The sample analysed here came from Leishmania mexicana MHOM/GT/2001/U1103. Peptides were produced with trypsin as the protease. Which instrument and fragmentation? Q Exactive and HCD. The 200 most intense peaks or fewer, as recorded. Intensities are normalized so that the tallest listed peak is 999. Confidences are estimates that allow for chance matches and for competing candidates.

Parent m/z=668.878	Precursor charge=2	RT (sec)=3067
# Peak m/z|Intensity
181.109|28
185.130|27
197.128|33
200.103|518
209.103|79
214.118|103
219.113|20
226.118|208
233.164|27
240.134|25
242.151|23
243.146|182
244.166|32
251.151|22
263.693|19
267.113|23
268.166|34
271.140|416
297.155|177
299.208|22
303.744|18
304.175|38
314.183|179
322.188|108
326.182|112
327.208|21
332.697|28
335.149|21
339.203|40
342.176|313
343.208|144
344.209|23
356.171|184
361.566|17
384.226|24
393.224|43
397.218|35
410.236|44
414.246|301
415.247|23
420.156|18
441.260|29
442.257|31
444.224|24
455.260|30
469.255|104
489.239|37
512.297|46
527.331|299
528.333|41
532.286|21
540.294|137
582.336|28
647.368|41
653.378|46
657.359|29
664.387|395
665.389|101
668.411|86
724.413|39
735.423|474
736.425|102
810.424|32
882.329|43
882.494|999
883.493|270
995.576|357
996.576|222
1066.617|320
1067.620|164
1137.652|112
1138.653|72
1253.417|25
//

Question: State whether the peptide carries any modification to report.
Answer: Modifications to report: none.

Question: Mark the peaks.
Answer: y3 +PAR 343.208, y4 +A 414.246, y5 +I 527.331, y6 +H 664.387, y7 +A 735.423, y8 +F 882.494, y9 +I 995.576, y10 +A 1066.617, y11 +A 1137.652, b3 +GAA 200.103, b4 +A 271.140, b5 +A 342.176, b6 +I 455.260, b9 +FAH 810.424, y3-NH3 326.182, y4-NH3 397.218, a4 243.146, a5 314.183, internal AH-CO 181.109, internal AI 185.130, internal AH 209.103, internal AAA 214.118, internal FA 219.113, internal APA 240.134, internal HI 251.151, internal AHI 322.188, internal FAH 356.171, internal AHIA 393.224, internal IFAH 469.255, y3 iso1 344.209, y4 iso1 415.247, y5 iso1 528.333, y6 iso1 665.389, y7 iso1 736.425, y8 iso1 883.493, y9 iso1 996.576, y10 iso1 1067.620, y11 iso1 1138.653

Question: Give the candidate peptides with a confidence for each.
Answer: GAAAAIFAHIAPAR
ID confidence: confident
Alternatives: -

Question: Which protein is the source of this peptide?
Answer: EF-hand domain-containing protein (LMXM_08_1120, E9AMI2), residues 669 to 682.

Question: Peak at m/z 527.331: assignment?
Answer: m/z 527.331, ion y5, the last 5 residues (IAPAR), charge 1+.

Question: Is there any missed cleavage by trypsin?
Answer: Count: 0.

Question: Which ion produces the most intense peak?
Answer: That peak, m/z 882.494, is y8: the last 8 residues (FAHIAPAR), charge 1+.